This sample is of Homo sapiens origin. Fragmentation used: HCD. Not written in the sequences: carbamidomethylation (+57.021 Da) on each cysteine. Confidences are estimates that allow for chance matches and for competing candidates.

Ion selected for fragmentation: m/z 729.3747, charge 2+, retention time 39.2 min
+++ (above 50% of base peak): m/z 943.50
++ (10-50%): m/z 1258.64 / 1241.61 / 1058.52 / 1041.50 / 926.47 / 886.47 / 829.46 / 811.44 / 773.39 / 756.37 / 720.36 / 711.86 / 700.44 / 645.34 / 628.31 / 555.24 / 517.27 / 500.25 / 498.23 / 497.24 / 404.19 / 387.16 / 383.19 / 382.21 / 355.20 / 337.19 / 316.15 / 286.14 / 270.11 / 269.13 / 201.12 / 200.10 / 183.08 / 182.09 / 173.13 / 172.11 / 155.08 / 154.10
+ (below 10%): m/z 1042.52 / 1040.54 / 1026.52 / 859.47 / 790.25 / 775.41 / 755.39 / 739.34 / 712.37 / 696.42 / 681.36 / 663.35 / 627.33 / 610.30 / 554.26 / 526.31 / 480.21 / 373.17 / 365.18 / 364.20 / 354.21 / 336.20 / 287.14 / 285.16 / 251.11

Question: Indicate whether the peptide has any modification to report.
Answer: No, there is none to report.

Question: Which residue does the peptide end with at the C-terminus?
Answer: N, that is, asparagine.

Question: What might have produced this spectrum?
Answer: QASLDGLQQLRDN
Estimated confidence: confident

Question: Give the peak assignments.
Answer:
172.11: a2
173.13: int. SL-CO
182.09: b2-H2O
183.08: b2-NH3
200.10: b2
201.12: int. SL
269.13: b3-H2O
270.11: b3-NH3
286.14: int. LDG
287.14: b3
316.15: int. SLD
373.17: int. SLDG
382.21: b4-H2O
383.19: b4-NH3
387.16: y3-NH3
404.19: y3
497.24: b5-H2O
498.23: b5-NH3
500.25: y4-NH3
517.27: y4
526.31: int. QQLR
554.26: b6-H2O
555.24: b6-NH3
627.33: y5-H2O
628.31: y5-NH3
645.34: y5
663.35: b12^2
720.36: p-H2O^2
755.39: y6-H2O
756.37: y6-NH3
773.39: y6
886.47: y7
926.47: y8-NH3
943.50: y8
1041.50: y9-NH3
1058.52: y9
1241.61: y11-NH3
1258.64: y11

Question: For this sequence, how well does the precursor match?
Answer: Calculated m/z 729.3708 implies an error of +5.4 ppm.

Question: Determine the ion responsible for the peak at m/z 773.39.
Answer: It is y6 at m/z 773.39: the last 6 residues (QQLRDN), charge 1+.

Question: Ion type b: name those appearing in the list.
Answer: b2, b3 and b12.

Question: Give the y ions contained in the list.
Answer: y3, y4, y5, y6, y7, y8, y9 and y11.